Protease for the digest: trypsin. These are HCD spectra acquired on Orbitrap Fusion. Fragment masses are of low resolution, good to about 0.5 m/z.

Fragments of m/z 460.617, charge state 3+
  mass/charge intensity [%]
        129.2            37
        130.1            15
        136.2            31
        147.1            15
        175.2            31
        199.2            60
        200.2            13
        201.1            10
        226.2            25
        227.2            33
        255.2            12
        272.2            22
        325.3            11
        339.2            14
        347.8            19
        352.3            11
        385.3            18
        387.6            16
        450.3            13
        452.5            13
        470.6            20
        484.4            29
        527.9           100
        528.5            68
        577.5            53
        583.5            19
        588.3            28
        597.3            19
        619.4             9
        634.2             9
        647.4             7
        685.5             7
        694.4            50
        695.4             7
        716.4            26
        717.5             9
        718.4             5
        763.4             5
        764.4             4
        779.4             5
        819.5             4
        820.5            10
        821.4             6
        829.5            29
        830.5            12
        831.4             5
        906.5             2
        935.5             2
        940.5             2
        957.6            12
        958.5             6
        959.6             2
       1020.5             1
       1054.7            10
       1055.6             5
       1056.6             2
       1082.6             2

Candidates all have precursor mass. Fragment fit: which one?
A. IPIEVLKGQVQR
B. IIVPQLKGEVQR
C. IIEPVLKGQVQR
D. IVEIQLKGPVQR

Choice B (IIVPQLKGEVQR).

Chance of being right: 0.99
Interpreted peaks: {"175.2": "y1", "199.2": "a2", "227.2": "b2", "352.3": "y9(3+)", "385.3": "y10(3+) or y3-17", "527.9": "y9(2+)", "577.5": "y10(2+)", "588.3": "y5", "634.2": "y11(2+)", "647.4": "b6-17", "716.4": "y6", "717.5": "y6 iso1", "829.5": "y7", "830.5": "y7 iso1", "940.5": "y8-17", "957.6": "y8", "958.5": "y8 iso1", "1054.7": "y9", "1055.6": "y9 iso1"}